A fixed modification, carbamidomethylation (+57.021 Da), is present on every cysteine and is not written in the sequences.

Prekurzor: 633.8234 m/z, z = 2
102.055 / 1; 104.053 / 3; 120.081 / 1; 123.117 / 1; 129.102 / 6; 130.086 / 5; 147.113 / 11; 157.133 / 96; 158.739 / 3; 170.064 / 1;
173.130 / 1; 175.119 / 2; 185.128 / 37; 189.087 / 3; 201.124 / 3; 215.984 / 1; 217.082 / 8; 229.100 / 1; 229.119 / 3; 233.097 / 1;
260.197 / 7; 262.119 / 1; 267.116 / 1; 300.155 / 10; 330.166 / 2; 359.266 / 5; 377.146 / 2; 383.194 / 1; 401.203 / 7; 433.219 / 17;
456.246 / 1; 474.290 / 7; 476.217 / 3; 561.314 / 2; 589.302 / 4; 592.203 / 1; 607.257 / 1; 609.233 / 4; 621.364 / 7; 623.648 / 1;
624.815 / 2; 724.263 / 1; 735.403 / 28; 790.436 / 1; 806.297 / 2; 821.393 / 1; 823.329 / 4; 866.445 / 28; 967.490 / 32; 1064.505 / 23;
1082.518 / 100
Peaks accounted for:
y(1) 147.113
y(2) 260.197
y(3) 359.266
y(4) 474.290
y(5) 621.364
y(6) 735.403
y(7) 866.445
y(8) 967.490
y(9) 1082.518
b(2) 185.128
b(3) 300.155
b(4) 401.203
y(1)-H2O 129.102
y(1)-NH3 130.086
y(9)-H2O 1064.505
y(10)-H2O++ 589.302
b(4)-H2O 383.194
a(2) 157.133
precursor-H2O++ 624.815
internal-DT-CO 189.087
internal-LD-CO 201.124
internal-DT 217.082
internal-LD 229.119
internal-TM 233.097
internal-NF 262.119
internal-LDT 330.166
internal-NFD 377.146
internal-NFDV 476.217
imm. M 104.053
imm. F 120.081
Peptide: ALDTMNFDVIK
Certainty: firm
Modified residues: none; Bonds covered: 9 of 10; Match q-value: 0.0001; Observed mass: 1265.632 Da

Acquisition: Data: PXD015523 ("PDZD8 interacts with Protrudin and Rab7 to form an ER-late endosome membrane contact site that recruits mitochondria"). The sample material stems from Homo sapiens. Sample details: strain: HCT116; material: cells; treatment: DSP crosslinking; extract: immunoprecipitation, on-bead tryptic digest. For digestion, trypsin was used. Recorded on Q Exactive Plus. Processing: isotope clusters collapsed and converted to charge 1; other peaks left as measured.